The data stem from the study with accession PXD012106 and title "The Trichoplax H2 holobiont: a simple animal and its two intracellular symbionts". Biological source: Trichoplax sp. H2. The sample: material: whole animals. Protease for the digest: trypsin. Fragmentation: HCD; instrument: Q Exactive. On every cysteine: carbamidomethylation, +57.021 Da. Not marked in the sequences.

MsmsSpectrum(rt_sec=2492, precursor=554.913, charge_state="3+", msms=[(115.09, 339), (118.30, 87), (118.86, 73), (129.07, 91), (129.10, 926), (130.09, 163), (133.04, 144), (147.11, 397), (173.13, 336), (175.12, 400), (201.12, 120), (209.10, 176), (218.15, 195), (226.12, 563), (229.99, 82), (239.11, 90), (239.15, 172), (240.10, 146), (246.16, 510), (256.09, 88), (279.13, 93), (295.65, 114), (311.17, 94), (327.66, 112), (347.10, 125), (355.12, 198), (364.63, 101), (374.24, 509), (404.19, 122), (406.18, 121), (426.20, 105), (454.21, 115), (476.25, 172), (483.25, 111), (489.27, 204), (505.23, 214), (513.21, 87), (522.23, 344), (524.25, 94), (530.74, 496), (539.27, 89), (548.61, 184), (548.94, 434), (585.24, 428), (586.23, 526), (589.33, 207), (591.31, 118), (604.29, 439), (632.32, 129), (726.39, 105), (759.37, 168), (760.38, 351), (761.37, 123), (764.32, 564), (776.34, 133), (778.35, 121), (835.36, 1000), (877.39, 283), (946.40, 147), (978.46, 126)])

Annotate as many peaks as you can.
ion	m/z
y1	147.11
y2	218.15
y4	374.24
y5	489.27
y6	604.29
y7	764.32
y8	835.36
y10++	530.74
y1-H2O	129.10
y1-NH3	130.09
y2-NH3	201.12
y9-NH3	946.40
y10-NH3++	522.23
b2-H2O	239.15
b5-H2O	585.24
b5-NH3	586.23
internal-PQ	226.12
internal-DCA	347.10
imm. C(cam)	133.04

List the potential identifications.
QKDCAPQACDDGVAK
Confidence in the match: very high

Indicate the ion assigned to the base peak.
What appears at m/z 835.36 is y8, namely the last 8 residues (ACDDGVAK), charge 1+.